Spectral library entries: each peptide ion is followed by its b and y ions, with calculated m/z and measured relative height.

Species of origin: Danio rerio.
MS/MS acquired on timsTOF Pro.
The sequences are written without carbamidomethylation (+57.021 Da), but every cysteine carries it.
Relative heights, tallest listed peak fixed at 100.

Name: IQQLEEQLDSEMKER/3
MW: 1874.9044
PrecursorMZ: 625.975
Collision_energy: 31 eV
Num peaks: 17
242.150 47 b2
304.162 52 y2
370.208 43 b3
447.703 32 y7 2+
504.245 42 y8 2+
563.297 28 y4
568.274 55 y9 2+
632.796 59 y10 2+
692.340 9 y5
697.317 100 y11 2+
753.859 41 y12 2+
779.372 20 y6
817.888 44 y13 2+
869.436 34 b7
881.917 36 y14 2+
894.399 19 y7
1007.483 11 y8

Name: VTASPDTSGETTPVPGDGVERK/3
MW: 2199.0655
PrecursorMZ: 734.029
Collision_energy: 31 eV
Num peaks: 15
272.160 29 b3
359.193 40 b4
429.227 100 y8 2+
527.288 66 y10 2+
571.272 32 b6
588.346 70 y5
672.320 16 b7
703.373 40 y6
760.395 27 y7
764.884 27 y15 2+
815.408 59 y16 2+
857.448 56 y8
921.447 75 y18 2+
964.963 78 y19 2+
1000.482 45 y20 2+

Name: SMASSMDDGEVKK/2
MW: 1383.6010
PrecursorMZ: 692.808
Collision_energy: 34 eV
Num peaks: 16
219.080 78 b2
275.208 81 y2
290.117 83 b3
374.276 63 y3
377.149 59 b4
503.319 29 y4
560.340 53 y5
595.221 24 b6
675.367 55 y6
710.248 43 b7
790.394 100 y7
825.275 42 b8
921.435 39 y8
1008.467 12 y9
1095.499 27 y10
1166.536 13 y11

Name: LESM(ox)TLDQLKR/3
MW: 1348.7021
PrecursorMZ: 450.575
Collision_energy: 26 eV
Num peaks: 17
272.682 19 y4 2+
303.214 15 y2
330.166 9 b3
330.195 16 y5 2+
386.737 20 y6 2+
416.298 22 y3
437.261 18 y7 2+
477.201 7 b4
510.779 38 y8 2+
544.357 36 y4
554.295 41 y9 2+
578.249 3 b5
618.816 17 y10 2+
659.383 100 y5
772.468 43 y6
873.515 31 y7
1020.551 11 y8

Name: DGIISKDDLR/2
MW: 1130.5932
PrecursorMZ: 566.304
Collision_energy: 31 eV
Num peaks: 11
286.140 23 b3
288.203 12 y2
399.224 4 b4
403.230 19 y3
486.256 11 b5
518.257 20 y4
646.352 27 y5
729.378 11 b7
733.384 100 y6
844.405 30 b8
846.468 45 y7

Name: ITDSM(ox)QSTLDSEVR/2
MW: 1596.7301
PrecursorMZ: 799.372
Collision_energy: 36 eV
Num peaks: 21
215.139 19 b2
274.187 39 y2
330.166 6 b3
403.230 57 y3
417.198 13 b4
490.262 100 y4
564.233 55 b5
605.289 68 y5
692.292 51 b6
718.373 61 y6
779.324 22 b7
819.421 40 y7
880.372 14 b8
906.453 28 y8
993.456 21 b9
1034.511 28 y9
1108.483 27 b10
1181.547 5 y10
1195.515 5 b11
1268.579 16 y11
1383.606 11 y12

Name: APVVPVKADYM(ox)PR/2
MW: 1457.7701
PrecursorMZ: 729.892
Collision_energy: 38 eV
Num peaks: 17
268.166 82 b3
272.172 41 y2
367.234 79 b4
419.207 9 y3
464.287 29 b5
563.355 9 b6
582.270 73 y4
691.450 21 b7
697.297 30 y5
768.334 61 y6
877.514 31 b9
896.429 23 y7
995.498 32 y8
1040.578 9 b10
1092.551 100 y9
1191.619 21 y10
1290.688 26 y11

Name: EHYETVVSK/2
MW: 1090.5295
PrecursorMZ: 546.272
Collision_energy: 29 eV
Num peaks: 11
267.109 57 b2
333.213 26 y3
430.172 52 b3
533.329 58 y5
559.215 100 b4
660.262 42 b5
662.372 78 y6
759.331 15 b6
825.435 48 y7
858.399 53 b7
945.431 24 b8

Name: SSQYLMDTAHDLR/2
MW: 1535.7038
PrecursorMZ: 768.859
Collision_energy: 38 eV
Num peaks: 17
288.203 14 y2
303.130 96 b3
403.230 58 y3
466.193 86 b4
540.289 55 y4
579.277 62 b5
611.326 32 y5
710.318 15 b6
712.374 46 y6
825.345 6 b7
827.401 43 y7
926.392 6 b8
958.441 100 y8
1071.525 36 y9
1134.488 14 b10
1234.589 14 y10
1249.515 13 b11

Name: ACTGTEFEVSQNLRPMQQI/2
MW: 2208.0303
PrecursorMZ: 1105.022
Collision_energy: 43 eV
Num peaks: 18
260.160 32 y2
333.123 9 b3
388.219 7 y3
390.144 42 b4
491.192 9 b5
519.260 28 y4
616.312 100 y5
620.234 18 b6
767.303 36 b7
772.413 35 y6
885.497 35 y7
896.345 38 b8
995.414 31 b9
999.540 20 y8
1127.599 33 y9
1214.631 20 y10
1313.699 39 y11
1593.733 11 b14

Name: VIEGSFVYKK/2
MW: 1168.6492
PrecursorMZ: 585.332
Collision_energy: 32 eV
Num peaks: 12
275.208 46 y2
342.202 30 b3
438.271 100 y3
486.256 15 b5
537.340 22 y4
633.324 12 b6
684.408 14 y5
732.393 6 b7
771.440 12 y6
828.461 58 y7
957.504 48 y8
1070.588 19 y9